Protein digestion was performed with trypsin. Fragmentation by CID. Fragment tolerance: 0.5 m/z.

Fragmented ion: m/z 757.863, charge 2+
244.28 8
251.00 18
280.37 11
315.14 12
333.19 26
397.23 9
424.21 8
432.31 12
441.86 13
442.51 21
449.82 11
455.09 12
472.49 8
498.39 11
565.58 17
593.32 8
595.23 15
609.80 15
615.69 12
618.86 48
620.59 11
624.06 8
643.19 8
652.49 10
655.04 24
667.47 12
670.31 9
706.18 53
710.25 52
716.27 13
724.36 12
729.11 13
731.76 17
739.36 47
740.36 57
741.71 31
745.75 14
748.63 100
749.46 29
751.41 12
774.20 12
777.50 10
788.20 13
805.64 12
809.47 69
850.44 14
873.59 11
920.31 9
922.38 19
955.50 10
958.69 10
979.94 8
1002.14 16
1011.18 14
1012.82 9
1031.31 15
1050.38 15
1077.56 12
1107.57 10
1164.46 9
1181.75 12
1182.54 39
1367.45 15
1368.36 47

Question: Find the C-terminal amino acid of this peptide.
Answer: Lysine [K].

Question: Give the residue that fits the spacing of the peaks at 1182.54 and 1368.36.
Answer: Gap of 185.82 observed, consistent with residue mass 186.08 for tryptophan (W).

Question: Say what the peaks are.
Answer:
ion	m/z
y2	333.19
y3	432.31
y4	595.23
y5	710.25
y6	809.47
y7	922.38
y8	1050.38
y9	1107.57
y10^2	618.86
b5	593.32
b6	706.18
b8	920.31
b10	1182.54
b11	1368.36
y2-18	315.14
b7-17	788.20
b10-18	1164.46
a2	251.00
p-18^2	748.63

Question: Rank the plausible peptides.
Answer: DYEGQIVDYVWK (prob. 99%)

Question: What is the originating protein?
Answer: Multiple sugar transport system substrate-binding protein (SAMN02745229_02958, A0A1M6AGV5, Butyrivibrio fibrisolvens), residues 130 to 141.

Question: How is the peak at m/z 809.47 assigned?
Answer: The peak at m/z 809.47 belongs to y6, i.e. the last 6 residues (VDYVWK), charge 1+.

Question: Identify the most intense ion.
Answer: m/z 748.63 is p-18^2: the whole peptide after loss of water.